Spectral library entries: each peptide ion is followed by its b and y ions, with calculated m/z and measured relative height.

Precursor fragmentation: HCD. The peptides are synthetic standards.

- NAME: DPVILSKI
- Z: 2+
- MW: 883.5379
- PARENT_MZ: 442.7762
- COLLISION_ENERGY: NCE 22
| M/Z | Abund | label |
| :--- | :--- | :--- |
| 132.10 | 17 | y1 |
| 213.09 | 36 | b2 |
| 260.20 | 12 | y2 |
| 312.16 | 83 | b3 |
| 336.74 | 6 | y6^2 |
| 347.23 | 29 | y3 |
| 377.23 | 11 | b7^2 |
| 385.26 | 40 | y7^2 |
| 425.24 | 37 | b4 |
| 460.31 | 84 | y4 |
| 538.32 | 17 | b5 |
| 573.40 | 100 | y5 |
| 625.36 | 11 | b6 |
| 672.47 | 45 | y6 |
| 753.45 | 8 | b7 |
| 769.52 | 1 | y7 |

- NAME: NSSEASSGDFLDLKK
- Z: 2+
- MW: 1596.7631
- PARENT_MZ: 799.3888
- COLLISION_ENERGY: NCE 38
| M/Z | Abund | label |
| :--- | :--- | :--- |
| 147.11 | 19 | y1 |
| 202.08 | 100 | b2 |
| 275.21 | 41 | y2 |
| 289.11 | 15 | b3 |
| 388.29 | 49 | y3 |
| 418.16 | 16 | b4 |
| 503.32 | 41 | y4 |
| 616.40 | 18 | y5 |
| 763.47 | 35 | y6 |
| 878.50 | 5 | y7 |
| 935.52 | 34 | y8 |
| 1022.55 | 34 | y9 |
| 1109.58 | 44 | y10 |
| 1180.62 | 33 | y11 |
| 1309.66 | 8 | y12 |
| 1396.70 | 8 | y13 |

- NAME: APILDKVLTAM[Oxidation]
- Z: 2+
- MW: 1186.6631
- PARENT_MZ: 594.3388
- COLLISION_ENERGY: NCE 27
| M/Z | Abund | label |
| :--- | :--- | :--- |
| 166.05 | 87 | y1 |
| 169.10 | 48 | b2 |
| 237.09 | 43 | y2 |
| 282.18 | 42 | b3 |
| 338.14 | 31 | y3 |
| 395.27 | 17 | b4 |
| 451.22 | 11 | y4 |
| 476.30 | 4 | b9^2 |
| 510.29 | 15 | b5 |
| 511.82 | 5 | b10^2 |
| 550.29 | 5 | y5 |
| 558.82 | 97 | y10^2 |
| 638.39 | 6 | b6 |
| 678.39 | 11 | y6 |
| 737.46 | 17 | b7 |
| 793.41 | 64 | y7 |
| 850.54 | 37 | b8 |
| 906.50 | 100 | y8 |
| 951.59 | 32 | b9 |
| 1019.58 | 52 | y9 |
| 1022.62 | 36 | b10 |
| 1116.63 | 3 | y10 |

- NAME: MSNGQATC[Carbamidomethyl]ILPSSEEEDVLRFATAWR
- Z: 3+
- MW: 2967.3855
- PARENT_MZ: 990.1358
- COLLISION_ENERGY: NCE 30
| M/Z | Abund | label |
| :--- | :--- | :--- |
| 175.12 | 9 | y1 |
| 219.08 | 3 | b2 |
| 333.12 | 4 | b3 |
| 390.14 | 7 | b4 |
| 518.20 | 5 | b5 |
| 560.32 | 8 | y9^2 |
| 589.24 | 4 | b6 |
| 617.84 | 3 | y10^2 |
| 682.36 | 4 | y11^2 |
| 690.29 | 2 | b7 |
| 746.88 | 4 | y12^2 |
| 751.39 | 3 | y6 |
| 854.92 | 3 | y14^2 |
| 898.43 | 5 | y15^2 |
| 946.96 | 100 | y16^2 |
| 963.40 | 2 | b9 |
| 1003.50 | 49 | y17^2 |
| 1060.04 | 20 | y18^2 |
| 1119.64 | 6 | y9 |
| 1140.06 | 28 | y19^2 |
| 1190.58 | 37 | y20^2 |
| 1226.10 | 34 | y21^2 |
| 1290.13 | 3 | y22^2 |
| 1318.64 | 6 | y23^2 |
| 1375.66 | 2 | y24^2 |

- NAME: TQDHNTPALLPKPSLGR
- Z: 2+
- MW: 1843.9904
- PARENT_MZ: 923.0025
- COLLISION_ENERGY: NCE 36
| M/Z | Abund | label |
| :--- | :--- | :--- |
| 175.12 | 15 | y1 |
| 230.11 | 6 | b2 |
| 232.14 | 7 | y2 |
| 345.14 | 6 | b3 |
| 345.22 | 2 | y3 |
| 432.26 | 2 | y4 |
| 482.20 | 19 | b4 |
| 529.31 | 30 | y5 |
| 596.24 | 27 | b5 |
| 657.40 | 3 | y6 |
| 697.29 | 19 | b6 |
| 750.94 | 5 | y14^2 |
| 754.46 | 66 | y7 |
| 865.38 | 5 | b8 |
| 867.54 | 22 | y8 |
| 978.46 | 5 | b9 |
| 980.63 | 11 | y9 |
| 1051.66 | 9 | y10 |
| 1091.55 | 5 | b10 |
| 1148.71 | 100 | y11 |
| 1249.76 | 26 | y12 |
| 1363.81 | 24 | y13 |

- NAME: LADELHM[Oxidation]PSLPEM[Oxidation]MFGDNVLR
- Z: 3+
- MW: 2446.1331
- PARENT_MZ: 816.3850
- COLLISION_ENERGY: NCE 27
| M/Z | Abund | label |
| :--- | :--- | :--- |
| 175.12 | 11 | y1 |
| 185.13 | 12 | b2 |
| 288.20 | 9 | y2 |
| 300.16 | 5 | b3 |
| 413.69 | 3 | b7^2 |
| 429.20 | 3 | b4 |
| 501.31 | 12 | y4 |
| 505.73 | 6 | b9^2 |
| 549.76 | 7 | y9^2 |
| 562.28 | 4 | b10^2 |
| 616.34 | 8 | y5 |
| 662.80 | 100 | y11^2 |
| 673.36 | 66 | y6 |
| 675.32 | 7 | b12^2 |
| 679.34 | 14 | b6 |
| 719.35 | 4 | y12^2 |
| 748.84 | 7 | b13^2 |
| 811.39 | 14 | y14^2 |
| 814.36 | 4 | b14^2 |
| 820.43 | 57 | y7 |
| 826.38 | 16 | b7 |
| 923.43 | 3 | b8 |
| 951.47 | 23 | y8 |
| 953.44 | 3 | y16^2 |
| 1010.46 | 14 | b9 |
| 1098.51 | 10 | y9 |
| 1123.55 | 49 | b10 |
| 1132.01 | 4 | y19^2 |
| 1227.55 | 4 | y10 |
| 1324.60 | 17 | y11 |

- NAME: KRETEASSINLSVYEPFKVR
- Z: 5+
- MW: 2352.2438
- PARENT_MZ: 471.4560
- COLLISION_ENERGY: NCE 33
| M/Z | Abund | label |
| :--- | :--- | :--- |
| 175.12 | 20 | y1 |
| 274.19 | 8 | y2 |
| 275.18 | 1 | y4^2 |
| 285.20 | 1 | b2 |
| 313.51 | 2 | y7^3 |
| 322.67 | 2 | b5^2 |
| 323.71 | 57 | y5^2 |
| 358.19 | 6 | b6^2 |
| 388.23 | 8 | y6^2 |
| 401.71 | 14 | b7^2 |
| 402.28 | 10 | y3 |
| 439.57 | 1 | b12^3 |
| 445.22 | 63 | b8^2 |
| 469.76 | 43 | y7^2 |
| 501.76 | 21 | b9^2 |
| 515.29 | 2 | b4 |
| 519.29 | 31 | y8^2 |
| 549.35 | 11 | y4 |
| 558.79 | 36 | b10^2 |
| 562.81 | 47 | y9^2 |
| 615.33 | 5 | b11^2 |
| 619.35 | 8 | y10^2 |
| 644.34 | 6 | b5 |
| 646.40 | 100 | y5 |
| 658.84 | 2 | b12^2 |
| 676.37 | 2 | y11^2 |
| 715.37 | 7 | b6 |
| 775.45 | 23 | y6 |
| 802.41 | 6 | b7 |
| 854.43 | 2 | b15^2 |
| 889.44 | 9 | b8 |
| 938.51 | 27 | y7 |
| 1002.52 | 3 | b9 |
| 1037.58 | 2 | y8 |
| 1124.61 | 2 | y9 |